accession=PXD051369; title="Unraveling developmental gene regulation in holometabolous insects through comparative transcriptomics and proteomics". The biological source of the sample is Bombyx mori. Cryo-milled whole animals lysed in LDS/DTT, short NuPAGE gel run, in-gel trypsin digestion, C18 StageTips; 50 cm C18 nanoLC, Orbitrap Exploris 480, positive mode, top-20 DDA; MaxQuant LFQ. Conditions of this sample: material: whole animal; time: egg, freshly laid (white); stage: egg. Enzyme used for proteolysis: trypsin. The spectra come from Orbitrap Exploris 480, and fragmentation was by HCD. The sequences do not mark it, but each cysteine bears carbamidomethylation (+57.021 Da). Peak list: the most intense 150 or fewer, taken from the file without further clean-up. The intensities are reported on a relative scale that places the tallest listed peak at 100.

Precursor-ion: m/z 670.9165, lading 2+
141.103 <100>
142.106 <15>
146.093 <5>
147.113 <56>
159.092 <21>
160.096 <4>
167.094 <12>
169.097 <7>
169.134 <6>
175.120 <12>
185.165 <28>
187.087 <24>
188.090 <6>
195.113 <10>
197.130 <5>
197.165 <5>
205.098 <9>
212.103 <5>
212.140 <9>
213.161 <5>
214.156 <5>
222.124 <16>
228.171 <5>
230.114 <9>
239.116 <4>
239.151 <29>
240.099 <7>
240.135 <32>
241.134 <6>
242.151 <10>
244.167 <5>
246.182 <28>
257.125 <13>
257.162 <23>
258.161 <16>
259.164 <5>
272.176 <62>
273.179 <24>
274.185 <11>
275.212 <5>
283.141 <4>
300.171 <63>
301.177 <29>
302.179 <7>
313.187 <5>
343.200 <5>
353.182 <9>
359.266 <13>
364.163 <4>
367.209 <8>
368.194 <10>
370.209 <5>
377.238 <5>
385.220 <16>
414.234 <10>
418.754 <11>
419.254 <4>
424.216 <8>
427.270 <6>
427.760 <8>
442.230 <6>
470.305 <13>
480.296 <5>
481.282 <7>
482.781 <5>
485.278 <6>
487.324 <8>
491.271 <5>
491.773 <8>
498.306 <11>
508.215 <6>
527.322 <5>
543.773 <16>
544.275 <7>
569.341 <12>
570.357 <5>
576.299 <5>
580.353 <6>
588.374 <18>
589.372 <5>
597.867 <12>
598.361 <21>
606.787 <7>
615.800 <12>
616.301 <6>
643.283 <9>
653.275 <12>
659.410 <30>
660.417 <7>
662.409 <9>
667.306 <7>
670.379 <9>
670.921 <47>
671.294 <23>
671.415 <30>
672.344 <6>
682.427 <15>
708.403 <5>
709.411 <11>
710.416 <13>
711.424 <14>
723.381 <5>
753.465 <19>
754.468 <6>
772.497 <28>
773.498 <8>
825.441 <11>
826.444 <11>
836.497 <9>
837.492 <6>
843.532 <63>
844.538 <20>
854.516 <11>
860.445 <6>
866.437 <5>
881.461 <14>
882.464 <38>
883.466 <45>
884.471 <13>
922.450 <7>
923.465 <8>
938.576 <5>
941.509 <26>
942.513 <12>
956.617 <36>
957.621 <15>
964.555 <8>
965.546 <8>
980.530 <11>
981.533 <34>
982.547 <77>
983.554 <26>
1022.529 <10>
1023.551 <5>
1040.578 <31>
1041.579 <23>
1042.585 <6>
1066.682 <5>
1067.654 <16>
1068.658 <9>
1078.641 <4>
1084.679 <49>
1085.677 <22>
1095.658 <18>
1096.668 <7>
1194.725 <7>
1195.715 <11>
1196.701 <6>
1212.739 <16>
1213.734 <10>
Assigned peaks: 147.11 y1 +K | 246.18 y2 +V | 359.27 y3 +L | 487.32 y4 +Q | 588.37 y5 +T | 659.41 y6 +A | 772.50 y7 +L | 843.53 y8 +A | 956.62 y9 +I | 1084.68 y10 +Q | 1212.74 y11 +Q | 257.16 b2 +KQ | 385.22 b3 +Q | 498.31 b4 +I | 569.34 b5 +A | 682.43 b6 +L | 753.47 b7 +A | 377.24 b7 2+ | 854.52 b8 +T | 427.76 b8 2+ | 1095.66 b10 +QL | 1194.73 b11 +V | 597.87 b11 2+ | 228.17 y2-H2O | 1067.65 y10-NH3 | 1195.72 y11-NH3 | 598.36 y11-NH3 2+ | 239.15 b2-H2O | 240.14 b2-NH3 | 367.21 b3-H2O | 368.19 b3-NH3 | 480.30 b4-H2O | 481.28 b4-NH3 | 836.50 b8-H2O | 418.75 b8-H2O 2+ | 964.56 b9-H2O | 965.55 b9-NH3 | 482.78 b9-H2O 2+ | 662.41 p-NH3 2+ | 670.92 p 2+ | 185.17 LV-CO internal | 212.10 TQ-H2O internal | 213.16 LV internal | 214.16 QI-CO internal | 230.11 TQ internal | 242.15 QI internal | 257.13 QQ internal | 313.19 QIA internal | 343.20 TQL internal | 370.21 QQI internal | 414.23 LATQ internal | 419.25 b8-H2O 2+ iso1 | 589.37 y5 iso1 | 660.42 y6 iso1 | 754.47 b7 iso1 | 773.50 y7 iso1 | 844.54 y8 iso1 | 957.62 y9 iso1 | 1068.66 y10-NH3 iso1 | 1085.68 y10 iso1 | 1096.67 b10 iso1 | 1213.73 y11 iso1
Call: KQQIALATQLVK 99%
PTMs: none
Formula: C60H109N17O17
Precursor mass error: -0.2 ppm
Intensity explained: 44%
Backbone bonds with an ion: 11 of 11
From protein: T-complex protein 1 subunit epsilon (101743807, A0A8R1WPM8)
Residues the ladder does not order: none